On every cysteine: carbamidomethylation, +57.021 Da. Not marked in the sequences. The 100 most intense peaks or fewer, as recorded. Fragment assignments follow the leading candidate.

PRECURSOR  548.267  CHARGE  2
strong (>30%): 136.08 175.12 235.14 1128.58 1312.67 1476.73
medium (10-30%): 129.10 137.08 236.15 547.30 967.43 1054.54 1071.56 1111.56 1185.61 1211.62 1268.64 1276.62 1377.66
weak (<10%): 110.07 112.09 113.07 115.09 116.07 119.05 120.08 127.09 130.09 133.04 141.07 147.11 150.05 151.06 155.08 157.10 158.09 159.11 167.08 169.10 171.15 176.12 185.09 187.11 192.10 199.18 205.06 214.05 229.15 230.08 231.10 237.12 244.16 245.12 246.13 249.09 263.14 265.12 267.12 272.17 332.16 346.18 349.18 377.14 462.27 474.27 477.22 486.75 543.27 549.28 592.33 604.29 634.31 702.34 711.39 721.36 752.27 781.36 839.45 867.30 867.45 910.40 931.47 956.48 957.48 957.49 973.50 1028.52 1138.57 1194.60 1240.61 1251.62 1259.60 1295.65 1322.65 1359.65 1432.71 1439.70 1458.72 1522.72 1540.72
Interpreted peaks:
- 175.12: y1 +R
- 474.27: y4 +IAD
- 781.36: y6 +FC
- 910.40: y7 +E
- 967.43: y8 +G
- 158.09: y1-17
- 169.10: b2-17
- 112.09: Imm-R-17
- 120.08: Imm-F
- 133.04: Imm-C(cam)
- 176.12: y1 iso1
Putative IDs:
* KGEFCIADR | 0.90
Mods: only the fixed ones
Explained intensity: 11%
Observed mass: 1094.519 Da
Order not fixed by the main ion series: F4-C5, I6-D8

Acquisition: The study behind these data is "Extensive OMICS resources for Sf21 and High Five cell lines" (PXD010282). The study covers Spodoptera frugiperda and Trichoplusia ni. Sample conditions: strain: Sf21; material: cells; extract: tryptic peptides, high pH reversed-phase prefractionated; method: MaxQuant Andromeda peak list, HCD FTMS. The proteins were cleaved with trypsin. Charge deconvolution was applied to those fragments whose charge was readable.